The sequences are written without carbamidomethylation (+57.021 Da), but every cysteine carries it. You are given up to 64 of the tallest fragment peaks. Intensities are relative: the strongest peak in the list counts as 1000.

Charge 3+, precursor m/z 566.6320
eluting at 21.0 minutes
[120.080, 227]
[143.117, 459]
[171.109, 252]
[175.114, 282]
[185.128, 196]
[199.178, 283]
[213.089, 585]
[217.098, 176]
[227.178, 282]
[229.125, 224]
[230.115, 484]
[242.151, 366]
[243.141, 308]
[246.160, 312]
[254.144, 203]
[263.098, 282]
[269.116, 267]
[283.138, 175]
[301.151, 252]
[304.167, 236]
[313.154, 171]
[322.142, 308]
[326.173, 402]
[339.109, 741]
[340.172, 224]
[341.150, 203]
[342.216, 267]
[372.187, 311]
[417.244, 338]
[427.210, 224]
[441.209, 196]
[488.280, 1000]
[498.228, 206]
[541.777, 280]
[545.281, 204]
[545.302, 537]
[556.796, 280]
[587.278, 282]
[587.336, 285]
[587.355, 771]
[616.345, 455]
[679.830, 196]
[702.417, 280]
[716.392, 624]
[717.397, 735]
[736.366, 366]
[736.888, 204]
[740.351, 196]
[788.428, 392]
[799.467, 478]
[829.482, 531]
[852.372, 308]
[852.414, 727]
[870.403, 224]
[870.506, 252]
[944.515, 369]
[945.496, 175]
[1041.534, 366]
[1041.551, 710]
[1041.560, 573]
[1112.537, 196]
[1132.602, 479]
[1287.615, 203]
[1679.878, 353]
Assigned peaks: 246.160 = y2 +AR; 488.280 = y4 +EL; 545.302 = y5 +G; 616.345 = y6 +A; 717.397 = y7 +T; 788.428 = y8 +A; 171.109 = b2 +GL; 242.151 = b3 +A; 229.125 = y2-NH3; 342.216 = y3-NH3; 541.777 = y11-H2O^2+; 143.117 = a2; 230.115 = internal TAG; 301.151 = internal ATAG; 313.154 = internal PNT; 326.173 = internal LDP
Likeliest peptide: GLAAGLDPNTATAGELAR
Assignment confidence: 90%
Also possible: none close
Modifications: none | Chemical formula: C71H120N22O26 | Theoretical neutral mass: 1696.8744 Da | Matched intensity: 29% | Backbone bonds with an ion: 8 of 17 | Stretches of unproven order: G1-L2, A4-T10, E15-L16, A17-R18

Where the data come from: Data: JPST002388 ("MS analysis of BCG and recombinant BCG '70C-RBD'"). The protease used was trypsin. Note that the instrument was TripleTOF 5600.